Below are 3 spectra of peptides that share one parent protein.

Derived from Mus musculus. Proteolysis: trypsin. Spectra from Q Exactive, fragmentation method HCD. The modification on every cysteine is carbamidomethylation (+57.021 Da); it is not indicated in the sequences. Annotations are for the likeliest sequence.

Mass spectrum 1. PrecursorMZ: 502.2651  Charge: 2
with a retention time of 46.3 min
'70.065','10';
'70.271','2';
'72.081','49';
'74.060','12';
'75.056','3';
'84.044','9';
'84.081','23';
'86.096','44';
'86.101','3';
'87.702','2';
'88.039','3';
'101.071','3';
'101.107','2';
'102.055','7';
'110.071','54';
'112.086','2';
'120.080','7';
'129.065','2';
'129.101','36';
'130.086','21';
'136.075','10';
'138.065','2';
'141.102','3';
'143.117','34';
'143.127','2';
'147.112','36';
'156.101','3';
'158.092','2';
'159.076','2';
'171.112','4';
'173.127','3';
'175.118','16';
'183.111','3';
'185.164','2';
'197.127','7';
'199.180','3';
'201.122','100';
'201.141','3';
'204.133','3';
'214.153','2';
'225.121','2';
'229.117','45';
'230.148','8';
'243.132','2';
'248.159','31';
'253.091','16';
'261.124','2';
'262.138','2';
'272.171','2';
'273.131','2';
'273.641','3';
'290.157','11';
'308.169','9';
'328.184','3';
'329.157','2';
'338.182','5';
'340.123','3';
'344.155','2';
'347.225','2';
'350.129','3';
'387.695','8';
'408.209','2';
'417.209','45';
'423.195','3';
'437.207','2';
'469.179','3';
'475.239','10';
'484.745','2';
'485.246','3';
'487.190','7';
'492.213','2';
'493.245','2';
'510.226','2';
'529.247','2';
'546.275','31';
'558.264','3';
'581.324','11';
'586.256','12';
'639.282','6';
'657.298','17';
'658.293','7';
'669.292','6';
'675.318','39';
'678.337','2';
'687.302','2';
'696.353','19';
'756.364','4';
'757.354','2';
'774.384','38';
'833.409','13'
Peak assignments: 147.11: y1 +K, 248.16: y2 +T, 347.23: y3 +V, 581.32: y5 +SF, 696.35: y6 +D, 833.41: y7 +H, 417.21: y7(2+), 171.11: b2 +GI, 308.17: b3 +H, 423.20: b4 +D, 510.23: b5 +S, 657.30: b6 +F, 756.36: b7 +V, 129.10: y1-H2O, 130.09: y1-NH3, 230.15: y2-H2O, 678.34: y6-H2O, 408.21: y7-H2O(2+), 290.16: b3-H2O, 492.21: b5-H2O, 639.28: b6-H2O, 143.12: a2, 173.13: int VT-CO, 183.11: int VT-H2O, 201.12: int VT, 253.09: int HD, 340.12: int HDS, 350.13: int DSF, 487.19: int HDSF, 72.08: Imm-V, 74.06: Imm-T, 84.08: Imm-K-NH3, 86.10: Imm-L/I, 88.04: Imm-D, 101.11: Imm-K, 110.07: Imm-H, 120.08: Imm-F
Top candidate: GIHDSFVTK - confident

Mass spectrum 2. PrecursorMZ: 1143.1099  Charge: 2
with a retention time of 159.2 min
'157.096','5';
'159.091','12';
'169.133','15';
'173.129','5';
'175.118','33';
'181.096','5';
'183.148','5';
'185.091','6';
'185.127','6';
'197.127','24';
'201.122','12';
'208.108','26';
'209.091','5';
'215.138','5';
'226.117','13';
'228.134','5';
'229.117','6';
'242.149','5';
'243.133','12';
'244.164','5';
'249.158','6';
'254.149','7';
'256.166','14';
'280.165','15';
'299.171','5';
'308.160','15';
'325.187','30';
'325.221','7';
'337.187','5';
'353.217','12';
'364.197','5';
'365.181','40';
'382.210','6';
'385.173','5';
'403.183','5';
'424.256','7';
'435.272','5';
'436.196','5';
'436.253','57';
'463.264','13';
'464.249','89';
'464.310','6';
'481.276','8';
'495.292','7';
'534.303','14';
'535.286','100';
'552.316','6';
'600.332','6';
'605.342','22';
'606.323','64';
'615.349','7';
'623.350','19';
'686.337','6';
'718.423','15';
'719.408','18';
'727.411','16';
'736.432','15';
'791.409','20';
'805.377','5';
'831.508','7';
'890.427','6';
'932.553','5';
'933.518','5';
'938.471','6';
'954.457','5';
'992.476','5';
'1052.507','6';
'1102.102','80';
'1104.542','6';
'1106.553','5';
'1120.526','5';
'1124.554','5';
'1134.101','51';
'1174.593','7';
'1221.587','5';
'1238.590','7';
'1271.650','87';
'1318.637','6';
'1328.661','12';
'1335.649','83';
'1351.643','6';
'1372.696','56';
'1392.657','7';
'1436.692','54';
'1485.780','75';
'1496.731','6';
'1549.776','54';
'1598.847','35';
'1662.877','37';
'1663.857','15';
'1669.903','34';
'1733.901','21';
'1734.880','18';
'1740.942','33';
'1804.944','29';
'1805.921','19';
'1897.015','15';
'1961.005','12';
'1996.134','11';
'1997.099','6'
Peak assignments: 175.12: y1 +R, 791.41: y7, 938.47: y8 +F, 1052.51: y9 +N, 1238.59: y10 +W, 1335.65: y11 +P, 1436.69: y12 +T, 1549.78: y13 +I, 1662.88: y14 +I, 1733.90: y15 +A, 1804.94: y16 +A, 1961.01: y18 +GV, 226.12: b2 +QP, 325.19: b3 +V, 382.21: b4 +G, 481.28: b5 +V, 552.32: b6 +A, 623.35: b7 +A, 736.43: b8 +I, 727.41: y7-CH4SO, 1174.59: y10-CH4SO, 1221.59: y10-NH3, 1271.65: y11-CH4SO, 1318.64: y11-NH3, 1372.70: y12-CH4SO, 1485.78: y13-CH4SO, 1669.90: y15-CH4SO, 1740.94: y16-CH4SO, 208.11: b2-H2O, 209.09: b2-NH3, 308.16: b3-NH3, 364.20: b4-H2O, 365.18: b4-NH3, 463.26: b5-H2O, 464.25: b5-NH3, 534.30: b6-H2O, 535.29: b6-NH3, 605.34: b7-H2O, 606.32: b7-NH3, 718.42: b8-H2O, 719.41: b8-NH3, 831.51: b9-H2O, 932.55: b10-H2O, 1134.10: precursor-H2O(2+), 157.10: int VG, 169.13: int PV-CO, 185.09: int PS, 185.13: int AI, 197.13: int PV, 215.14: int IT, 228.13: int GVA, 242.15: int VAA, 254.15: int PVG, 256.17: int VGV, 299.17: int GVAA, 353.22: int PVGV, 424.26: int PVGVA, 495.29: int PVGVAA, 159.09: Imm-W
Top candidate: QPVGVAAIITPWNFPSAM[Oxidation]ITR - confident

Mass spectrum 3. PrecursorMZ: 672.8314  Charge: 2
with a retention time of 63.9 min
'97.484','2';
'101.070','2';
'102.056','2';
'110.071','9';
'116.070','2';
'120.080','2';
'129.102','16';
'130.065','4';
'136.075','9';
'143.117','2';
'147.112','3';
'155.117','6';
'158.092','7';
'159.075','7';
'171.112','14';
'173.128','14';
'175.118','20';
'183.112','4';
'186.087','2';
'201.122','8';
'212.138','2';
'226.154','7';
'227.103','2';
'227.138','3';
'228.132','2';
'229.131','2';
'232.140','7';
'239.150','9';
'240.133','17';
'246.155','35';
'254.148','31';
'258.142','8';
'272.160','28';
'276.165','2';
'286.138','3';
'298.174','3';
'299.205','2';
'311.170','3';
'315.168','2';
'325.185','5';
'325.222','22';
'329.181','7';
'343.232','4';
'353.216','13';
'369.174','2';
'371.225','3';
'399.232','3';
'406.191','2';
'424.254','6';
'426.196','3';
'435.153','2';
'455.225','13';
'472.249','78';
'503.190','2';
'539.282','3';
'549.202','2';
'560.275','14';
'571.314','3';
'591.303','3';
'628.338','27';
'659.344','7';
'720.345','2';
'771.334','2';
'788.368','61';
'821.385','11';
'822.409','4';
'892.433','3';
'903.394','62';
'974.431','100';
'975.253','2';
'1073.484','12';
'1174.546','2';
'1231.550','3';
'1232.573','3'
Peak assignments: 175.12: y1 +R, 246.16: y2 +A, 472.25: y4 +PE, 571.31: y5 +V, 628.34: y6 +G, 788.37: y7 +C, 903.39: y8 +D, 974.43: y9 +A, 1174.55: y11 +TV, 171.11: b2 +LG, 272.16: b3 +T, 371.23: b4 +V, 158.09: y1-NH3, 229.13: y2-NH3, 455.23: y4-NH3, 771.33: y7-NH3, 254.15: b3-H2O, 353.22: b4-H2O, 424.25: b5-H2O, 539.28: b6-H2O, 143.12: a2, 343.23: a4, 159.08: int GT, 173.13: int TV-CO, 183.11: int TV-H2O, 201.12: int TV, 227.10: int PE, 240.13: int GTV-H2O, 258.14: int GTV, 286.14: int VAD, 329.18: int GTVA, 102.06: Imm-E
Top candidate: LGTVADCGVPEAR - confident

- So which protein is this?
  Succinate-semialdehyde dehydrogenase, mitochondrial (Aldh5a1, Q8BWF0).

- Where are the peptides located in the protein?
  LGTVADCGVPEAR (75-87), QPVGVAAIITPWNFPSAMITR (181-201), GIHDSFVTK (339-347).

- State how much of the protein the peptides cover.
  They account for 43 of the protein's 523 residues (8%).